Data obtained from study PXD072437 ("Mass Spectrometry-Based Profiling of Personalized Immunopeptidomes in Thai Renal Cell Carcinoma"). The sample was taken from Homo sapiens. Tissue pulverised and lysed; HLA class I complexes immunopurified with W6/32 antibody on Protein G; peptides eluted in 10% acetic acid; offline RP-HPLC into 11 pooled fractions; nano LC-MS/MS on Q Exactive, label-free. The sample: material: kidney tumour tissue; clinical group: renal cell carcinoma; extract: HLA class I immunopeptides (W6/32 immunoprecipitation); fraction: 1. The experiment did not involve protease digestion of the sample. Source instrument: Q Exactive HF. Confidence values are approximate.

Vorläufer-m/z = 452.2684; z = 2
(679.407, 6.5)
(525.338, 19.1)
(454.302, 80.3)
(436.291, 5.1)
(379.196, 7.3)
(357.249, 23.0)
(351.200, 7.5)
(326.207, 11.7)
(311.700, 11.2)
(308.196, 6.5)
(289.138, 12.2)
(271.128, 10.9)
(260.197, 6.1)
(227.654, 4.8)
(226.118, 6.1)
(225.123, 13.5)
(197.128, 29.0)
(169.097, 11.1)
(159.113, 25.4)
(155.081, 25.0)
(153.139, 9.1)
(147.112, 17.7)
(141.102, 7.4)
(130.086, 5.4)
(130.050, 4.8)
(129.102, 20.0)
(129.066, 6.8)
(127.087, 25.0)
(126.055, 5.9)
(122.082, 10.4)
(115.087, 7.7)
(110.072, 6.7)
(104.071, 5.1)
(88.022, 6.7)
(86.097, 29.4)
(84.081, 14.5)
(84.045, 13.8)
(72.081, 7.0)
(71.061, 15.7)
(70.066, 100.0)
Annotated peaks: 147.112 [y1+ +K] | 260.197 [y2+ +L] | 357.249 [y3+ +P] | 454.302 [y4+ +P] | 227.654 [y4++] | 525.338 [y5+ +A] | 311.700 [y6++ +P] | 679.407 [y7+ +G] | 225.123 [b2+ +[Gln->pyro-Glu]-QI] | 379.196 [b4+ +GP] | 129.102 [y1-H2O+] | 130.086 [y1-NH3+] | 436.291 [y4-H2O+] | 84.045 [a1+] | 197.128 [a2+] | 351.200 [a4+] | 127.087 [int(GP-CO)] | 141.102 [int(PA-CO)] | 155.081 [int(GP)] | 169.097 [int(PA)] | 226.118 [int(GPA)] | 308.196 [int(PPL)] | 70.066 [imm. P] | 84.081 [imm. K-NH3] | 86.097 [imm. L/I]
Possible sequences:
- [Gln->pyro-Glu]-QIGPAPPLK, 99%
Bond coverage: 7 of 8 | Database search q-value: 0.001 | Protein's organism: Homo sapiens | Order not fixed by the main ion series: Q1-I2